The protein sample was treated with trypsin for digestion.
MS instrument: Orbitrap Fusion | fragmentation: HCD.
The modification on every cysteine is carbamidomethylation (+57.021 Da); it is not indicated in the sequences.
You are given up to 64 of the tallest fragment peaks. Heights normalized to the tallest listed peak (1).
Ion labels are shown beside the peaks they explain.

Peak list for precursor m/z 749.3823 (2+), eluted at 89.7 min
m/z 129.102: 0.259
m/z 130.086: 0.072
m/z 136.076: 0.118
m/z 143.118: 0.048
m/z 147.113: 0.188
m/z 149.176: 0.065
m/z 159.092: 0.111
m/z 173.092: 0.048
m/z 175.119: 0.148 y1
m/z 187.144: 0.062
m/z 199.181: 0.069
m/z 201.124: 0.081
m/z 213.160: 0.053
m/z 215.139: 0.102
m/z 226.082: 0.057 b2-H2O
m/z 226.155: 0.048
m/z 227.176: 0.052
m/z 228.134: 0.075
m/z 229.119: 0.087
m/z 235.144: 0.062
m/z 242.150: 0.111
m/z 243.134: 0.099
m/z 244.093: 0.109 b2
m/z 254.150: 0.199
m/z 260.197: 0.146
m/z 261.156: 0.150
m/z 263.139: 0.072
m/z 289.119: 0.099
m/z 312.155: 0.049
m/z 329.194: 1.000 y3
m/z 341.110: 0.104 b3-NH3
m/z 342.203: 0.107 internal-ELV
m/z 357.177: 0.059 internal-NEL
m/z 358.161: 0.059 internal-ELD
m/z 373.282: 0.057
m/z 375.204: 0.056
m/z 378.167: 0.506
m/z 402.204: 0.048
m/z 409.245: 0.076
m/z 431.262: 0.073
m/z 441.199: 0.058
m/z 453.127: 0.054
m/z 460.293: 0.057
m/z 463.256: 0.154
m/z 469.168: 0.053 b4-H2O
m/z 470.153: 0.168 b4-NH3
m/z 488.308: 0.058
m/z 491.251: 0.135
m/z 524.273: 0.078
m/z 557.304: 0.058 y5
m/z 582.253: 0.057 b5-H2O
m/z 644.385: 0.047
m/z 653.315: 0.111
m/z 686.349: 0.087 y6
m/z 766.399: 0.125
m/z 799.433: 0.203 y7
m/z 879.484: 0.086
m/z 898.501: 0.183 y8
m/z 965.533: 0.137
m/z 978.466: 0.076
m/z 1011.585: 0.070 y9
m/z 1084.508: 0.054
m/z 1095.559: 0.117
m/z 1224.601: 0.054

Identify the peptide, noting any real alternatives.
QDNELVIELDPGR
Estimated probability: 99%